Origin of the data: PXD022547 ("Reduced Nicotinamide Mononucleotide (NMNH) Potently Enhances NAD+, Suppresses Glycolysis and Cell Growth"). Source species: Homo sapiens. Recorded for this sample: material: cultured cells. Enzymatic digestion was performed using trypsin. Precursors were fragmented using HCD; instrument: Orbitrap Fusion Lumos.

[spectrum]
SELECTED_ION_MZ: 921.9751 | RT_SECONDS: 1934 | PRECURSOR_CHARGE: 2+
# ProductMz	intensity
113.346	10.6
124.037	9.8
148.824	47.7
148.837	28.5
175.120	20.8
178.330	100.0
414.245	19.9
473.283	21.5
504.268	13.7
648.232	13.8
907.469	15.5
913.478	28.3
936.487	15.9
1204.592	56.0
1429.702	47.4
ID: LGSRPQPAEAYAEAVQR (fairly high)
Chemical formula: C79H127N25O26
Monoisotopic mass: 1841.9384 Da
Share of listed intensity explained: 47%
Bond coverage: 6 of 16
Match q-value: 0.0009
Organism: Homo sapiens
Fragment matches:
- y1, 175.12
- y4, 473.28
- y8, 907.47
- y11, 1204.59
- y13, 1429.70
- b4, 414.25
- b9, 936.49
- b10^2, 504.27